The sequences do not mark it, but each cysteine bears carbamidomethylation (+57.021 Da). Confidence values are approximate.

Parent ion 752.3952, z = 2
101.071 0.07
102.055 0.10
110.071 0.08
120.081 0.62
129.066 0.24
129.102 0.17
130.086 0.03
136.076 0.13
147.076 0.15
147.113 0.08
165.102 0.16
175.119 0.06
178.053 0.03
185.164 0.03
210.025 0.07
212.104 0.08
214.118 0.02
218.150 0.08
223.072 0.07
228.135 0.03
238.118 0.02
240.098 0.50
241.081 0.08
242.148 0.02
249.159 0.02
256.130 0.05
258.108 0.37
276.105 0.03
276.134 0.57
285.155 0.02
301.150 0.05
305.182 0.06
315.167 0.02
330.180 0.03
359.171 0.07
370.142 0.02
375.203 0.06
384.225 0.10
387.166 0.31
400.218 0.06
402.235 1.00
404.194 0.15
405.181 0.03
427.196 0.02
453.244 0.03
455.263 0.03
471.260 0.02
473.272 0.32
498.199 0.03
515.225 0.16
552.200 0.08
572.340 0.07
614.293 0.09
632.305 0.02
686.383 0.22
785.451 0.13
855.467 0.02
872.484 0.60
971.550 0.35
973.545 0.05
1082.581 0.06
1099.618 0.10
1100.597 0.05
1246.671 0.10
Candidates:
#1 EQFQVSVNVAPSAK (0.99)
PTMs: none | Mass error: +2.0 ppm | Bond coverage: 12 of 13 | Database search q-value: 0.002 | Organism: Felis catus | Specificity: one end was not made by the enzyme | Order taken from the database: E1-Q2
Peak annotations: y1 147.113, y2 218.150, y3 305.182, y4 402.235, y5 473.272, y6 572.340, y7 686.383, y8 785.451, y9 872.484, y10 971.550, y11 1099.618, y12 1246.671, b2 258.108, b3 405.181, b5 632.305, y1-H2O 129.102, y1-NH3 130.086, y4-H2O 384.225, y5-H2O 455.263, y11-NH3 1082.581, b2-H2O 240.098, b2-NH3 241.081, b3-H2O 387.166, b4-H2O 515.225, b5-H2O 614.293, a1 102.055, int(VN) 214.118, int(QV) 228.135, int(APS-H2O) 238.118, int(APS) 256.130, int(QF) 276.134, int(NVA) 285.155, int(SVN) 301.150, int(QVS) 315.167, int(FQV) 375.203, int(VSVN) 400.218, int(QFQ) 404.194, Q immonium 101.071, F immonium 120.081

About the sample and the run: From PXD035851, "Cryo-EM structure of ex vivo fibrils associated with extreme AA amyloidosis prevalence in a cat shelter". Source species: Felis catus. AA amyloid fibrils were extracted post-mortem from the kidney of a domestic short hair cat that died of renal failure in a shelter with high AA amyloidosis prevalence. The fibril extract was analysed by cryo-EM for structure and by LC-MS/MS to identify the fibril protein (serum amyloid A). There is a single proteomics run and no comparison groups. Recorded for this sample: strain: domestic short hair; material: kidney; health: AA amyloidosis with renal failure; setting: animal shelter. Protease for the digest: trypsin. Instrument: Q Exactive; fragmentation: HCD.